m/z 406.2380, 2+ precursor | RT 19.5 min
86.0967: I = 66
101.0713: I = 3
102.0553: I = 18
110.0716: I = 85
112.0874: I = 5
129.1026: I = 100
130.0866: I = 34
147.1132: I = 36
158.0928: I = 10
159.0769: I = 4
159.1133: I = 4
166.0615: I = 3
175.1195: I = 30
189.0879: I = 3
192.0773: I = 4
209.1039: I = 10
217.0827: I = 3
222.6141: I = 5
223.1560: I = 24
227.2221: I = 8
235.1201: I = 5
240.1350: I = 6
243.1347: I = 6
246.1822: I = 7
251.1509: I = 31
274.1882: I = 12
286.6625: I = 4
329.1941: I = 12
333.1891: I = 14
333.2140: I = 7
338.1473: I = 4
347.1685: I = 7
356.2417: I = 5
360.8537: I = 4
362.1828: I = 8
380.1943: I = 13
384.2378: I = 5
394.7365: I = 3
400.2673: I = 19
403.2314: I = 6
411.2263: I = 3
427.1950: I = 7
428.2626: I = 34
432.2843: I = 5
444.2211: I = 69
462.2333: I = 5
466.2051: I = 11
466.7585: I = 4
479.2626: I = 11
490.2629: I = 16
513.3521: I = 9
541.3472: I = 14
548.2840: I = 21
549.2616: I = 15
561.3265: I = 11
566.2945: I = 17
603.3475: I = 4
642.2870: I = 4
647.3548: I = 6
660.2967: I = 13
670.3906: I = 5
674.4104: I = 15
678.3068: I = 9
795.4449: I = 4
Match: HLEVSVK [confident]
Mods: none
Formula: C36H62N10O11
Theoretical neutral mass: 810.4600 Da
Mass error: +1.8 ppm
Share of listed intensity explained: 58%
Species: Danio rerio
Residues the ladder does not order: none
What each peak is: {"L/I immonium": 86.0967, "E immonium": 102.0553, "H immonium": 110.0716, "y1-H2O": 129.1026, "y1-NH3": 130.0866, "y1": 147.1132, "a2": 223.1560, "b4++": 240.1350, "int(LE)": 243.1347, "y2": 246.1822, "b2": 251.1509, "y6-NH3++": 329.1941, "b6++": 333.1891, "y3": 333.2140, "b3-H2O": 362.1828, "b3": 380.1943, "y4": 432.2843, "b4": 479.2626, "b5-H2O": 548.2840, "y5": 561.3265, "b5": 566.2945, "b6-H2O": 647.3548, "y6": 674.4104}
Probable co-eluting peptide: AHEQM(ox)LSEVR, charge 3, m/z 405.86; its peaks: y1 175.1195, b2 209.1039, y2 274.1882, b3 338.1473, y3 403.2314, b4 466.2051, y4 490.2629, y5 603.3475

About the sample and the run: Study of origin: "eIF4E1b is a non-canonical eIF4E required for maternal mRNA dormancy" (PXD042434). The sample derives from Danio rerio. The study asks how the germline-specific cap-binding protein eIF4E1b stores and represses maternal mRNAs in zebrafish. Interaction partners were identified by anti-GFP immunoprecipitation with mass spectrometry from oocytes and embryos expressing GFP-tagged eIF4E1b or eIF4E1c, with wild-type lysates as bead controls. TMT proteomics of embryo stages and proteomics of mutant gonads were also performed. The peptides result from digestion with trypsin. Dissociation method: HCD.